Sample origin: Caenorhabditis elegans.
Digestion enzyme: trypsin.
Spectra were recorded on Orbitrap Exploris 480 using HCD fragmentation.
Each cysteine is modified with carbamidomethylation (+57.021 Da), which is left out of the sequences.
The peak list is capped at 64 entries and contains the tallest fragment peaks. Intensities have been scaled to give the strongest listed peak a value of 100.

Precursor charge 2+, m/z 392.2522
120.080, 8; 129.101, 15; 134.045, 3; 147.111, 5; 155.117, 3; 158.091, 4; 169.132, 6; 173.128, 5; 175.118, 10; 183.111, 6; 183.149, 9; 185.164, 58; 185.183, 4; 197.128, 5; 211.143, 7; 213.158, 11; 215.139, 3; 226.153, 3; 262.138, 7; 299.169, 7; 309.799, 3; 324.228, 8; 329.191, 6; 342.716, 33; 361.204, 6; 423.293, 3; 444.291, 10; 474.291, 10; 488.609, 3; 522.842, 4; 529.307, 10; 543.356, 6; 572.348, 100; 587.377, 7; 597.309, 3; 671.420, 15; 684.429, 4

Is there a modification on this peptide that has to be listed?
No, none to report.

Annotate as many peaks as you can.
134.045 -> y1 | 262.138 -> y2 | 361.204 -> y3 | 474.291 -> y4 | 587.377 -> y5 | 684.429 -> y6 | 342.716 -> y6^2+ | 197.128 -> b2 | 423.293 -> b4 | 169.132 -> a2 | 324.228 -> PII internal

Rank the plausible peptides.
VPIIVKD
Match confidence: very high
Runners-up: none close

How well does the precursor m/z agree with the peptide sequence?
The error is -0.4 ppm, given a calculated m/z of 392.2524.

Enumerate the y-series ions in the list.
y1, y2, y3, y4, y5 and y6.

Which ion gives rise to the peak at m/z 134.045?
What appears at m/z 134.045 is y1, namely the last residue (D), charge 1+.